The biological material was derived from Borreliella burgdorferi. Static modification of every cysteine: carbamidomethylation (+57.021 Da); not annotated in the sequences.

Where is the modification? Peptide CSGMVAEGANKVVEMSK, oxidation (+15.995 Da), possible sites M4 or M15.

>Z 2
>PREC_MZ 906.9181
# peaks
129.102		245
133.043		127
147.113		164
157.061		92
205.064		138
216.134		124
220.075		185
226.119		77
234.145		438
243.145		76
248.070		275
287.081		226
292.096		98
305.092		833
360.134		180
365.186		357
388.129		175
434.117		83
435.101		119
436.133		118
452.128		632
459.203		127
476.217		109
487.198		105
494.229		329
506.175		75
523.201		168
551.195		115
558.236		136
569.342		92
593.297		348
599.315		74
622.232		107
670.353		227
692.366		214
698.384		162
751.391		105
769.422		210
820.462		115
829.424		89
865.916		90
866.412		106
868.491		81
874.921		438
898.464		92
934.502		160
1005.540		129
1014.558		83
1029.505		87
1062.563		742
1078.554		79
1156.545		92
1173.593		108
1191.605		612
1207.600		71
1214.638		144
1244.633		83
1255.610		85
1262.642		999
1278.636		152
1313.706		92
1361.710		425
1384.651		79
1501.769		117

site: M4 | peptide: CSGM(+15.99)VAEGANKVVEMSK. b4 at 452.128, y10 at 1062.563 and y12 at 1262.642: consistent with M4, not with M15.

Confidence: 99%
Peak labels: y1-H2O (129.102), a1 (133.043), y1 (147.113), internal-GM(+15.99) (205.064), y2-H2O (216.134), a2 (220.075), y2 (234.145), internal-NK (243.145), b2 (248.070), b3-H2O (287.081), internal-SGM(+15.99) (292.096), b3 (305.092), y3 (365.186), b4-CH4SO (388.129), b4-H2O (434.117), b4 (452.128), y4-H2O (476.217), b5-CH4SO (487.198), y4 (494.229), a5 (523.201), b5 (551.195), b6-CH4SO (558.236), y5 (593.297), b6 (622.232), y6 (692.366), y7 (820.462), precursor-CH4SO²⁺ (874.921), y8 (934.502), y9 (1005.540), y10 (1062.563), b12-CH4SO (1156.545), y11-H2O (1173.593), y11 (1191.605), y12-H2O (1244.633), b13-CH4SO (1255.610), y12 (1262.642), y13 (1361.710), b14-CH4SO (1384.651), y15-CH4SO (1501.769)